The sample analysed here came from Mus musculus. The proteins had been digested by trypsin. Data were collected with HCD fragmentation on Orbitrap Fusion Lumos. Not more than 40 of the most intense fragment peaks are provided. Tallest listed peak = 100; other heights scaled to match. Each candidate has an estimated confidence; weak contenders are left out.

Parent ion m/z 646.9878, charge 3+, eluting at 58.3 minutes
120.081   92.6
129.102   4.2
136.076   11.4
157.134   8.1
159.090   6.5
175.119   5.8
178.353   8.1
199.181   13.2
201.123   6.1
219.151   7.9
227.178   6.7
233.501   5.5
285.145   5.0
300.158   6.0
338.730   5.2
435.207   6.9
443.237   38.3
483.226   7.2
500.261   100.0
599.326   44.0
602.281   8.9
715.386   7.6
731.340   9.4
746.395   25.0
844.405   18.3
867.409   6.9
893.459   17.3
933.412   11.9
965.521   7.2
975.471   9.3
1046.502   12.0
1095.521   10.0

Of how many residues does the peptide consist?
A total of 17 residues.

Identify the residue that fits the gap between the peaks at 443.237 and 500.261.
It works out to 57.024, which fits glycine (G) (residue mass 57.021).

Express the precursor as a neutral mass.
The m/z less the proton mass (1.00728), all multiplied by 3, is 1937.942 Da.

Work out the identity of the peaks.
120.081 is immonium F; 175.119 is y1; 199.181 is a2; 227.178 is b2; 443.237 is y4; 483.226 is y5-17; 500.261 is y5; 599.326 is y6; 602.281 is b5; 746.395 is y7; 844.405 is b7; 893.459 is y8; 975.471 is b8; 1046.502 is b9; 1095.521 is y10

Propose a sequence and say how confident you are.
LLDMELEMAFFVGPGNR [99%]

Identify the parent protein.
Fumarylacetoacetase (Fah, P35505), residues 195 to 211.

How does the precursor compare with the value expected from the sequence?
The error is +1.9 ppm relative to the theoretical m/z of 646.9866.

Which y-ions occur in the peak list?
y1, y4, y5, y6, y7, y8 and y10.